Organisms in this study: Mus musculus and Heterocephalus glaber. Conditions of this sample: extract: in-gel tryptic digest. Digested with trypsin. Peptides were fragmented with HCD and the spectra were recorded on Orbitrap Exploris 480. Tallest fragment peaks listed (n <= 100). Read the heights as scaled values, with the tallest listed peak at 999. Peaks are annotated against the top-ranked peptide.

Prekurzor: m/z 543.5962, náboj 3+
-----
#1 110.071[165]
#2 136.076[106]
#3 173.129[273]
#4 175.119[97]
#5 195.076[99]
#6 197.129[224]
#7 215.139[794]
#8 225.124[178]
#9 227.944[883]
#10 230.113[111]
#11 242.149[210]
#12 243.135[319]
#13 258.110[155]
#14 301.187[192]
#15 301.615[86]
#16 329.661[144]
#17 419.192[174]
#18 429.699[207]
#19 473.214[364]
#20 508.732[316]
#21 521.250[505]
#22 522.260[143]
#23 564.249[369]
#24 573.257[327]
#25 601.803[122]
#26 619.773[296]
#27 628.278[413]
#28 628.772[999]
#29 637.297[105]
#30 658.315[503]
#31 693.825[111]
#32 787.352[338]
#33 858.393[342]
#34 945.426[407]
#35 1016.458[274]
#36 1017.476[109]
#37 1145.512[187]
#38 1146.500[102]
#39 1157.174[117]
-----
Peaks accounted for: 175.12 -> y(1) +R; 521.25 -> y(4) +SC[+57.0215]V; 658.32 -> y(5) +H; 329.66 -> y(5)²⁺; 787.35 -> y(6) +E; 858.39 -> y(7) +A; 429.70 -> y(7)²⁺; 945.43 -> y(8) +S; 473.21 -> y(8)²⁺; 1016.46 -> y(9) +A; 508.73 -> y(9)²⁺; 1145.51 -> y(10) +E; 573.26 -> y(10)²⁺; 693.83 -> y(12)²⁺ +LQ; 243.14 -> b(2) +EL; 564.25 -> y(10)-H2O²⁺; 628.28 -> y(11)-H2O²⁺; 628.77 -> y(11)-NH3²⁺; 225.12 -> b(2)-H2O; 215.14 -> a(2); 230.11 -> int. ASA; 242.15 -> int. LQ; 258.11 -> int. QE; 110.07 -> Imm-H
Best match: ELLQEASAEHSC[+57.0215]VR (prob. 0.99)
Modifications: carbamidomethylation on C12 | Formula: C66H109N21O25S | Calculated monoisotopic mass: 1627.7624 Da | Error: +2.7 ppm | Explained intensity: 72% | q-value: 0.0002 | Taxon: Heterocephalus glaber | Measured neutral mass: 1627.767 Da | Order taken from the database: E1-L2, L3-Q4, S11-V13